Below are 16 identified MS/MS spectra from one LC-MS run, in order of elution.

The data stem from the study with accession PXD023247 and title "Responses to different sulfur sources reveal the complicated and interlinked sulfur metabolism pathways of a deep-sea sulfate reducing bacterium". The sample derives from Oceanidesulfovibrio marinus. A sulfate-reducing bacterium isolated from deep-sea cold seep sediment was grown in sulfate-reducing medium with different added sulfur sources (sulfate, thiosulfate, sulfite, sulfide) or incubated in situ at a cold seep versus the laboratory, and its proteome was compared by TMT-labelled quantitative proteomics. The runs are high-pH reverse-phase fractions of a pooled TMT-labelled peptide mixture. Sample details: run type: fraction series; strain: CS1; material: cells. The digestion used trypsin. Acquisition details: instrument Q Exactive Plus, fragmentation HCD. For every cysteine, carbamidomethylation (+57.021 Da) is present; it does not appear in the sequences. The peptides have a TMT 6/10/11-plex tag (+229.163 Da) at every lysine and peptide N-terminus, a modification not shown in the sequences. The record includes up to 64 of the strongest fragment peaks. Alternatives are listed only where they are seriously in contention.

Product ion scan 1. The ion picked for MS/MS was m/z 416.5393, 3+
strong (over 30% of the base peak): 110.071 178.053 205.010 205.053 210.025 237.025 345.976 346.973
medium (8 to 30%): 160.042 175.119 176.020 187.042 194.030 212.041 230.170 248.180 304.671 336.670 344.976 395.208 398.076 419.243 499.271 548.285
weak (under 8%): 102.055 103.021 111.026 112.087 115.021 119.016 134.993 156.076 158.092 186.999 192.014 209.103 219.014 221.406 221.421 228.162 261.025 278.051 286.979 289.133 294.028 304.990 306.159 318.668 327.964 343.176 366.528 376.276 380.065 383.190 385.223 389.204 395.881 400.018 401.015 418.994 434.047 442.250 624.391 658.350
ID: M[Oxidation]EGHEIMR (0.90)
Theoretical neutral mass: 1246.6001 Da
Ions assigned: y1 = 175.119, y2 = 306.159, y3 = 419.243, y4 = 548.285, y5^2+ = 343.176, y1-17 = 158.092, y2-17 = 289.133, b2-64 = 442.250, b3-64 = 499.271, prec-64^3+ = 395.208, immonium E = 102.055, immonium H = 110.071, immonium R-17 = 112.087, cleaved tag = 230.170

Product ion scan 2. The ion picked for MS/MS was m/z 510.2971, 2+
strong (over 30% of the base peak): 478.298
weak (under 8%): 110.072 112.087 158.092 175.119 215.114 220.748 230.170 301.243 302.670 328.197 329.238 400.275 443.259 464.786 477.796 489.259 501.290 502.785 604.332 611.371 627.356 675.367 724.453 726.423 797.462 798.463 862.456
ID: VAGM[Oxidation]ALGR (0.90)
Theoretical neutral mass: 1018.5796 Da
Ions assigned: y1 = 175.119, b1 = 329.238, b2 = 400.275, b4 = 604.332, b5 = 675.367, y1-17 = 158.092, y2-17 = 215.114, y3-17 = 328.197, y7-64 = 627.356, b5-64 = 611.371, b6-64 = 724.453, a1 = 301.243, prec-64^2+ = 478.298, prec-18^2+ = 501.290, immonium R-17 = 112.087, cleaved tag = 230.170

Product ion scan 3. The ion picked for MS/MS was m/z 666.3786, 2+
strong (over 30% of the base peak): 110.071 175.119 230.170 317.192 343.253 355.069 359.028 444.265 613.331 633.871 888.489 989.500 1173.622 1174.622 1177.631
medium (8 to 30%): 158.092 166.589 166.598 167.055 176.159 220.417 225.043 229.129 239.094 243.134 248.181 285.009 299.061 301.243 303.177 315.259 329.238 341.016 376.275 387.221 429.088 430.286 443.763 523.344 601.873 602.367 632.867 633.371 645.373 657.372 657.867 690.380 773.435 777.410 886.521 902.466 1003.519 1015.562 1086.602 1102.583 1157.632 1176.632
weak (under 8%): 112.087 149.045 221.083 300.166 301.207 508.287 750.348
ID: ISSQQIEAAR (0.99)
Theoretical neutral mass: 1330.7408 Da
Ions assigned: y1 = 175.119, y3 = 317.192, y8 = 902.466, y9 = 989.500, b1 = 343.253, b2 = 430.286, b4 = 645.373, b5 = 773.435, b6 = 886.521, b7 = 1015.562, b8 = 1086.602, b9 = 1157.632, y1-17 = 158.092, y2-17 = 229.129, y3-17 = 300.166, a1 = 315.259, prec-18^2+ = 657.372, prec-17^2+ = 657.867, immonium R-17 = 112.087, cleaved tag = 230.170

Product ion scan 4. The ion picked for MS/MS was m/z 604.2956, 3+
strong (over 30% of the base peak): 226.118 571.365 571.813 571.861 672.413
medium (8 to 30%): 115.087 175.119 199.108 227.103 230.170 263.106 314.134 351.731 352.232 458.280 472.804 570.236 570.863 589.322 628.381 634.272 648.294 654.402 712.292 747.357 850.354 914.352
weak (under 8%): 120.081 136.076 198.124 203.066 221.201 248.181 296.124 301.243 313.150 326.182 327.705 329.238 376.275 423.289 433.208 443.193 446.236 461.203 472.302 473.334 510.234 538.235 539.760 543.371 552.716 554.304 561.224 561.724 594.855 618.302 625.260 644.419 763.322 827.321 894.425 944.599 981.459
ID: VEITPQSDSDTM[Oxidation]SR (0.99)
Theoretical neutral mass: 1809.8617 Da
Ions assigned: y1 = 175.119, y4 = 510.234, y5 = 625.260, y6 = 712.292, y7 = 827.321, y8 = 914.352, y10^2+ = 570.236, b1 = 329.238, b2 = 458.280, b3 = 571.365, b4 = 672.413, y4-64 = 446.236, y6-64 = 648.294, y7-64 = 763.322, y8-64 = 850.354, y10-64^2+ = 538.235, y10-18^2+ = 561.224, y10-17^2+ = 561.724, b4-18 = 654.402, a1 = 301.243, a3 = 543.371, a4 = 644.419, int. PQS = 313.150, cleaved tag = 230.170

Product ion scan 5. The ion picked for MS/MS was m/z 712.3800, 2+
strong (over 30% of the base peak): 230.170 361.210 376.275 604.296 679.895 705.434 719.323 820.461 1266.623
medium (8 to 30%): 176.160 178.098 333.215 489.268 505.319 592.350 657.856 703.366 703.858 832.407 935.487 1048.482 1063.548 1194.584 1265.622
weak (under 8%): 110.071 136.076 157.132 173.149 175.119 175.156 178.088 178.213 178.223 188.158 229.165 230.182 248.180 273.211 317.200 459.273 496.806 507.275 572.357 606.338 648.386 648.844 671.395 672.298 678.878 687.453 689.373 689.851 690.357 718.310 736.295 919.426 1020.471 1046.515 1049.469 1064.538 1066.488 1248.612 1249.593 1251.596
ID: MQDDLSEK (0.99)
Theoretical neutral mass: 1422.7430 Da
Ions assigned: y1 = 376.275, y2 = 505.319, y3 = 592.350, y4 = 705.434, y5 = 820.461, y6 = 935.487, y7 = 1063.548, b1 = 361.210, b2 = 489.268, b3 = 604.296, b4 = 719.323, b5 = 832.407, b7 = 1048.482, y7-17 = 1046.515, a1 = 333.215, prec-18^2+ = 703.366, prec-17^2+ = 703.858, cleaved tag = 230.170

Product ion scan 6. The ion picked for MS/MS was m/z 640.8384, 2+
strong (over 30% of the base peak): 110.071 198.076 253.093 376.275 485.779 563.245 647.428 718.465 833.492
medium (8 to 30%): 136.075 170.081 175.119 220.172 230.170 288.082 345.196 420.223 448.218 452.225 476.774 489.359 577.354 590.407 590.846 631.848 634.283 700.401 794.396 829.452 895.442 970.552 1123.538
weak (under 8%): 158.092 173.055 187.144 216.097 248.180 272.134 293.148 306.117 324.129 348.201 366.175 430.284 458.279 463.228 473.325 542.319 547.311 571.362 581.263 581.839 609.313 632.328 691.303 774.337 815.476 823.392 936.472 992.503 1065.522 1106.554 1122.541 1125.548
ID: DILEEYNR (0.90)
Theoretical neutral mass: 1279.6611 Da
Ions assigned: y1 = 175.119, y3 = 452.225, y4 = 581.263, y6 = 823.392, y7 = 936.472, b1 = 345.196, b2 = 458.279, b3 = 571.362, b4 = 700.401, b5 = 829.452, b6 = 992.503, b7 = 1106.554, y1-17 = 158.092, y2-17 = 272.134, a2 = 430.284, prec-17^2+ = 632.328, immonium Y = 136.075, cleaved tag = 230.170

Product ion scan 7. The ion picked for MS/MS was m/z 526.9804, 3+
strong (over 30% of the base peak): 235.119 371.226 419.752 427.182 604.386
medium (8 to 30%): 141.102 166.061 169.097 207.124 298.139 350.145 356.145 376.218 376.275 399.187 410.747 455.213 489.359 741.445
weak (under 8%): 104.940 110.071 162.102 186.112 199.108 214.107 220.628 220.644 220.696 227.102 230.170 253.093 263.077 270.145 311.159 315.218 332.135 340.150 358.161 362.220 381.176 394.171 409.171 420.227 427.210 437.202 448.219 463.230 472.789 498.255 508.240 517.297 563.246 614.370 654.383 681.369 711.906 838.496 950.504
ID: YLELSDKPR (0.85) / something else (0.15)
Theoretical neutral mass: 1577.9183 Da
Ions assigned: y3^2+ = 315.218, y6^2+ = 472.789, b6 = 950.504, b7^2+ = 654.383, cleaved tag = 230.170

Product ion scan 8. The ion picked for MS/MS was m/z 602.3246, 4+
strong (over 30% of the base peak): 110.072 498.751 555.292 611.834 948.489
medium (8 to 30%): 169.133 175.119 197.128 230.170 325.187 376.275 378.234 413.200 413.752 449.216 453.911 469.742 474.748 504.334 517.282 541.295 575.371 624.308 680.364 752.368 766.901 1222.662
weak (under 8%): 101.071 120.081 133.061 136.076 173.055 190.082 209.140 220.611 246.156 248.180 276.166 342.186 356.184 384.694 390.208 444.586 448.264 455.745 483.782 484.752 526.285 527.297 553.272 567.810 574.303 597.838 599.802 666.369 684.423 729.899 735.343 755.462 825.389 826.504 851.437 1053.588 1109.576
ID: ATDGHGEVILHVPVQAYTNR (0.99)
Theoretical neutral mass: 2405.2654 Da
Ions assigned: y1 = 175.119, y3 = 390.208, y4 = 553.272, y5 = 624.308, y6 = 752.368, y7 = 851.437, y8 = 948.489, y8^2+ = 474.748, b3 = 517.282, b4 = 574.303, b5^2+ = 356.184, b6^2+ = 384.694, b7^2+ = 449.216, b8^2+ = 498.751, b9 = 1109.576, b9^2+ = 555.292, b10 = 1222.662, b10^2+ = 611.834, b11^2+ = 680.364, b11^3+ = 453.911, b12^2+ = 729.899, y6-17 = 735.343, int. VP-28 = 169.133, int. DG = 173.055, int. VP = 197.128, int. PVQ = 325.187, immonium Q = 101.071, immonium H = 110.072, immonium Y = 136.076, cleaved tag = 230.170

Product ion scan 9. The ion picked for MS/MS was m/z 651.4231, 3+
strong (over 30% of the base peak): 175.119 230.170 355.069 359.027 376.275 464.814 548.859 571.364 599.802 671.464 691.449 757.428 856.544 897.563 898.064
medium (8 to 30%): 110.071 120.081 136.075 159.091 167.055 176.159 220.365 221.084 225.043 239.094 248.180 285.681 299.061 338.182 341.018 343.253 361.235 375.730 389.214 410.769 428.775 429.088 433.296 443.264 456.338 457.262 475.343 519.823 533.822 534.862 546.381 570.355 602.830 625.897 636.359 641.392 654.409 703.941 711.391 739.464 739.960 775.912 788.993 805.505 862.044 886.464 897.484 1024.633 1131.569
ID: LLDKPAPGGVAVK (0.99)
Theoretical neutral mass: 1951.2439 Da
Ions assigned: y1 = 376.275, y2 = 475.343, y3 = 546.381, y7 = 856.544, y7^2+ = 428.775, y9 = 1024.633, y10^2+ = 691.449, y12^2+ = 805.505, b1 = 343.253, b2 = 456.338, b3 = 571.364, b4^2+ = 464.814, b6^2+ = 548.859, b8^2+ = 625.897, b9^2+ = 654.409, b10^2+ = 703.941, b11^2+ = 739.464, b12^2+ = 788.993, y11-18^2+ = 739.960, cleaved tag = 230.170

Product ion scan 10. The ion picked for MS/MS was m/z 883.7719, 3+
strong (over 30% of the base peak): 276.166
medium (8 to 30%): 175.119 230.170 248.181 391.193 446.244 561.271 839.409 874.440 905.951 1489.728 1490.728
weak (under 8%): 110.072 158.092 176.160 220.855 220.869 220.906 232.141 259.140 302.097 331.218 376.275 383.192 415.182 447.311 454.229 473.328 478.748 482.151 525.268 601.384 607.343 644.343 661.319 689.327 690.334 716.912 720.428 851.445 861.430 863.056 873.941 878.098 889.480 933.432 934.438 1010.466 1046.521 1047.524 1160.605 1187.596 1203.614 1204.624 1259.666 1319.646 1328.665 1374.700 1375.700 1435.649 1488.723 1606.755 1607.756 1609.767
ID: AIDDFTHAIDNRPDPVSYMSR (0.90)
Theoretical neutral mass: 2648.2856 Da
Ions assigned: y1 = 175.119, y7 = 839.409, y11^2+ = 661.319, b4 = 644.343, b10 = 1328.665, b14^2+ = 905.951, b17^2+ = 1047.524, y1-17 = 158.092, prec-17^3+ = 878.098, immonium H = 110.072, cleaved tag = 230.170

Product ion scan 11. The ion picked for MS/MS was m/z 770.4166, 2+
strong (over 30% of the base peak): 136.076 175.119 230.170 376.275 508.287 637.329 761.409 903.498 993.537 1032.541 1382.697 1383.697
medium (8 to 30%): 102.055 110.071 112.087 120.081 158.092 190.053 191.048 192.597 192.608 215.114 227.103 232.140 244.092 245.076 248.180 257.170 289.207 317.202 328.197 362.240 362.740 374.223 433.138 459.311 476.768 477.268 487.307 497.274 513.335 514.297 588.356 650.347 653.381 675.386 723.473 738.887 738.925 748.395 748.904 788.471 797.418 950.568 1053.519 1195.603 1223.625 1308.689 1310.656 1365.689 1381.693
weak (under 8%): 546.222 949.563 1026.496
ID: SGLTSLDEYIGR (0.99)
Theoretical neutral mass: 1538.8143 Da
Ions assigned: y1 = 175.119, y2 = 232.140, y4 = 508.287, y5 = 637.329, y9 = 1053.519, y11 = 1223.625, b1 = 317.202, b2 = 374.223, b3 = 487.307, b4 = 588.356, b5 = 675.386, b6 = 788.471, b7 = 903.498, b8 = 1032.541, b9 = 1195.603, b10 = 1308.689, y1-17 = 158.092, y2-17 = 215.114, y3-17 = 328.197, a1 = 289.207, a3 = 459.311, prec-18^2+ = 761.409, int. DE = 245.076, immonium E = 102.055, immonium R-17 = 112.087, immonium Y = 136.076, cleaved tag = 230.170

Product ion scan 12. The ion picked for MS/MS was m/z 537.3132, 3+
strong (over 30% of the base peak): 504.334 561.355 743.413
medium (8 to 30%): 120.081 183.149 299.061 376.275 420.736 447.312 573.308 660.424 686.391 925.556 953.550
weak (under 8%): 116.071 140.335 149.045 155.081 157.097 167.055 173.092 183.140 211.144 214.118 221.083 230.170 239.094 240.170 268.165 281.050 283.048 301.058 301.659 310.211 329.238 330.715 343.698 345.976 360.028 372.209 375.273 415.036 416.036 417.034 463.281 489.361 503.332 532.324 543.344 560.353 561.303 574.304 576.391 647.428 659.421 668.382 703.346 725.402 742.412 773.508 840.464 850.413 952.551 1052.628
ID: ESQEFLASLK (0.90)
Theoretical neutral mass: 1608.9129 Da
Ions assigned: y1 = 376.275, y2 = 489.361, y3 = 576.391, y4 = 647.428, b3 = 574.304, b4 = 703.346, b5 = 850.413, immonium F = 120.081, cleaved tag = 230.170

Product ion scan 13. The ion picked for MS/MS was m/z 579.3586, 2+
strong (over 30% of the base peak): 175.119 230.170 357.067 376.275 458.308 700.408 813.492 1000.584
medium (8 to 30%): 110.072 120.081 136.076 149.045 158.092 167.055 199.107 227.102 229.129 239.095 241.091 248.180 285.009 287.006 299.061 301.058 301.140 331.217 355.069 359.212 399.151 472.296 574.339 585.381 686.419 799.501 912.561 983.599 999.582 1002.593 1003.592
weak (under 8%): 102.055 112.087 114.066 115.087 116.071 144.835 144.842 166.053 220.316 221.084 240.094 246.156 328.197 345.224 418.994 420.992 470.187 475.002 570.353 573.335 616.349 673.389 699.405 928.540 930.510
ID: EILDIVAR (0.99)
Theoretical neutral mass: 1156.7019 Da
Ions assigned: y1 = 175.119, y2 = 246.156, y3 = 345.224, y4 = 458.308, y5 = 573.335, y6 = 686.419, y7 = 799.501, b1 = 359.212, b2 = 472.296, b3 = 585.381, b4 = 700.408, b5 = 813.492, b6 = 912.561, b7 = 983.599, y1-17 = 158.092, y2-17 = 229.129, y3-17 = 328.197, a1 = 331.217, prec-18^2+ = 570.353, immonium E = 102.055, immonium R-17 = 112.087, cleaved tag = 230.170

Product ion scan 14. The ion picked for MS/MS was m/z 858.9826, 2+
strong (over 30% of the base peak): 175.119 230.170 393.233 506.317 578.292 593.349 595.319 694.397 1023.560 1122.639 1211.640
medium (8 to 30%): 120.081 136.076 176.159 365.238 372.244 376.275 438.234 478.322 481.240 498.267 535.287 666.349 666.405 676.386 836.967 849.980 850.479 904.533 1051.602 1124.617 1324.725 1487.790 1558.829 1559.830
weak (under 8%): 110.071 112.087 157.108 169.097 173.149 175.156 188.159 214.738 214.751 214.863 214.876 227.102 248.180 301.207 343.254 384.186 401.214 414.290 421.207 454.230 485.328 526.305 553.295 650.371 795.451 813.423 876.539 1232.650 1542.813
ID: YLSTPLFAPPPER (0.99)
Theoretical neutral mass: 1715.9449 Da
Ions assigned: y1 = 175.119, y3 = 401.214, y4 = 498.267, y5 = 595.319, y7 = 813.423, y9 = 1023.560, y10 = 1124.617, y11 = 1211.640, y12 = 1324.725, b1 = 393.233, b2 = 506.317, b3 = 593.349, b4 = 694.397, b6 = 904.533, b7 = 1051.602, b8 = 1122.639, y1-18 = 157.108, y3-17 = 384.186, y4-17 = 481.240, y5-17 = 578.292, b4-18 = 676.386, a1 = 365.238, a2 = 478.322, a4 = 666.405, a6 = 876.539, prec-18^2+ = 849.980, int. AP = 169.097, int. PE = 227.102, int. PPPE = 421.207, int. PLFAP = 526.305, immonium R-17 = 112.087, immonium F = 120.081, immonium Y = 136.076, cleaved tag = 230.170, prec-18^2+ 13C = 850.479

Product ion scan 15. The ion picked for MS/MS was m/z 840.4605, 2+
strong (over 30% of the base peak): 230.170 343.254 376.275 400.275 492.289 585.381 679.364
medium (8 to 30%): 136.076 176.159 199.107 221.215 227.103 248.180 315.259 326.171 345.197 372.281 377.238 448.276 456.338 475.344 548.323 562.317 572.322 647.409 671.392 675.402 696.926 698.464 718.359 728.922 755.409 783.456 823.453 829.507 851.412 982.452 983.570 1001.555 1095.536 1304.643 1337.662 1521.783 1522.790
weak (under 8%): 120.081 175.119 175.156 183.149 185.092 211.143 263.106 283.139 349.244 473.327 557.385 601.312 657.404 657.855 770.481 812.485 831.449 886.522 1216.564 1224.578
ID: ILELMGDMGDK (0.99)
Theoretical neutral mass: 1678.9040 Da
Ions assigned: y1 = 376.275, y3 = 548.323, y4 = 679.364, y6 = 851.412, y7 = 982.452, y8 = 1095.536, y9 = 1224.578, y10 = 1337.662, b1 = 343.254, b2 = 456.338, b3 = 585.381, b4 = 698.464, b5 = 829.507, b6 = 886.522, b7 = 1001.555, b10 = 1304.643, a1 = 315.259, a3 = 557.385, prec-18^2+ = 831.449, cleaved tag = 230.170

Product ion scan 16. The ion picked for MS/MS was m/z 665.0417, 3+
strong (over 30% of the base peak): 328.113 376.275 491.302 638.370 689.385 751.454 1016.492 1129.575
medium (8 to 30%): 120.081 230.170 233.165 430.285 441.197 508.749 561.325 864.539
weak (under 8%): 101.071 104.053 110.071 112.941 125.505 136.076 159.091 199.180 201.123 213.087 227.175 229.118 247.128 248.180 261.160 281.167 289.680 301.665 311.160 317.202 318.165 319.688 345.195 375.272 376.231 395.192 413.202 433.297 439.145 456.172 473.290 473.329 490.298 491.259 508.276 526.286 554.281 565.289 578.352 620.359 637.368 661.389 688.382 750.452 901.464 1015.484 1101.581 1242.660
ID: SLMQPDDLILFDK (0.99)
Theoretical neutral mass: 1992.1007 Da
Ions assigned: y1 = 376.275, y2 = 491.302, y3 = 638.370, y3^2+ = 319.688, y4 = 751.454, y4^2+ = 376.231, y5 = 864.539, b1 = 317.202, b2 = 430.285, b3 = 561.325, b4 = 689.385, b6 = 901.464, b7 = 1016.492, b8 = 1129.575, b9 = 1242.660, y2-18 = 473.290, y3-18 = 620.359, a4 = 661.389, a8 = 1101.581, int. LI-28 = 199.180, int. DL-28 = 201.123, int. PD = 213.087, int. LI = 227.175, int. DL = 229.118, int. LF-28 = 233.165, int. LF = 261.160, int. PDD = 328.113, int. PDDL = 441.197, int. QPDD = 456.172, int. PDDLI = 554.281, immonium Q = 101.071, immonium M = 104.053, immonium F = 120.081, cleaved tag = 230.170